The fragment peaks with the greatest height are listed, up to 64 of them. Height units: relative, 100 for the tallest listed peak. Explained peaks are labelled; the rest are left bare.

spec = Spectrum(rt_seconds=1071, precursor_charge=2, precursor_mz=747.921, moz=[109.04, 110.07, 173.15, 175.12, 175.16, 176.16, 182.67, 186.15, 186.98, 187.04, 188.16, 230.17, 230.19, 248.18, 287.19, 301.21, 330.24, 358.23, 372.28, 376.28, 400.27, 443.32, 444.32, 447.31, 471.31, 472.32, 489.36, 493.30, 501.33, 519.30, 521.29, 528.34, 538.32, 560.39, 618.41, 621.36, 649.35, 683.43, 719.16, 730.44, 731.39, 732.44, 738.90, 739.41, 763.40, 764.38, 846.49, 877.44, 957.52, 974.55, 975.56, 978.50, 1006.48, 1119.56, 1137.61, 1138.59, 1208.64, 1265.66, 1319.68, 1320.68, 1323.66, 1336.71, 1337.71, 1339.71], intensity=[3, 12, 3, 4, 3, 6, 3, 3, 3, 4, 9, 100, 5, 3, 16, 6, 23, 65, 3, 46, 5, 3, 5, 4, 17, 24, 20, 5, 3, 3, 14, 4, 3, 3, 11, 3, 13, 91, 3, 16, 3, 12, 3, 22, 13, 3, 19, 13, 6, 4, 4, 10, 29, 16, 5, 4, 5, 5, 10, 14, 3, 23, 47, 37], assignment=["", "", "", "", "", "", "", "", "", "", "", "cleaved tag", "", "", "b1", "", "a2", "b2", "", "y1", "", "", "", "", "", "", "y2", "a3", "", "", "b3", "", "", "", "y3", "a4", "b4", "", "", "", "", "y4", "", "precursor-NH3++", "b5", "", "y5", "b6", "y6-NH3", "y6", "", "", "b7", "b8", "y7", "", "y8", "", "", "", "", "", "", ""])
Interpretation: [+229.1629]-GAYQNNEIK[+229.1629] [0.99]
Modifications: a TMT 6/10/11-plex tag on the N-terminus and a TMT 6/10/11-plex tag on K9
Formula: C60[13C]8H109N15[15N]2O20
Monoisotopic mass: 1493.8244 Da
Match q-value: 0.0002
Measured neutral mass: 1493.827 Da
Stretches of unproven order: none

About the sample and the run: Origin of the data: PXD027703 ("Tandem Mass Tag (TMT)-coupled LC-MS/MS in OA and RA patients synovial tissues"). Sample organism: Homo sapiens. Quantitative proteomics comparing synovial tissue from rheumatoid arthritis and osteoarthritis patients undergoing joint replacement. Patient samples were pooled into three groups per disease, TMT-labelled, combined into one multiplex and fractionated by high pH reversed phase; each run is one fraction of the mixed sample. Conditions of this sample: run type: fraction series; material: synovial tissue; mixed groups: rheumatoid arthritis pools and osteoarthritis pools; extract: high pH reversed-phase peptide fraction. Protein cleavage by trypsin. Precursors were fragmented using HCD; instrument: Q Exactive.